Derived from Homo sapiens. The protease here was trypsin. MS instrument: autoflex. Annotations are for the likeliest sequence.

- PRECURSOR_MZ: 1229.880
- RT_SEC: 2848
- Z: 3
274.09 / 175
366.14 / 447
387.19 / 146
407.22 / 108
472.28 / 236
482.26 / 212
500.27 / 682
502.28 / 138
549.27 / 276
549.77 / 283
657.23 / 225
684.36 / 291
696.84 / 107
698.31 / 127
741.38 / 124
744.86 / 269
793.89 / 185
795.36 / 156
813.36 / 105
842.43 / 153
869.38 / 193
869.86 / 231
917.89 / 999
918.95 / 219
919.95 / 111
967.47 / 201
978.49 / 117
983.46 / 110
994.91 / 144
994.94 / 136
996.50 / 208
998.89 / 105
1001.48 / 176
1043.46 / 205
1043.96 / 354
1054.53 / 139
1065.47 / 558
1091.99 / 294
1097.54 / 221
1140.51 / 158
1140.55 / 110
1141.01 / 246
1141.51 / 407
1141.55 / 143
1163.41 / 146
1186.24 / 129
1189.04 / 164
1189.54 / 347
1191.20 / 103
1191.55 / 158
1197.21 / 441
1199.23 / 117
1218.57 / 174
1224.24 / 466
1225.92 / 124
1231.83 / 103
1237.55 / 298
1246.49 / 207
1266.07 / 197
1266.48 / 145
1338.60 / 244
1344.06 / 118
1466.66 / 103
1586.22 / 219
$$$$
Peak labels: y6 (502.28), y15^2+ (549.27), b9^2+ (549.77), y9-17 (684.36), b13-17^2+ (698.31), y10-17 (741.38), b8-18 (983.46), b8 (1001.48), y15 (1097.54), precursor-98^3+ (1197.21), b12-17 (1338.60), y32^2+ (1344.06)
Best match: ES(ph)PRPLQLPGAEGPAIS(ph)DGEEGGGEPGAGGGAAGAAGAGR - tentative; else PDHC(cam)IYGSNC(cam)QEAEEGGIFILHGNRGVYHDDK - doubtful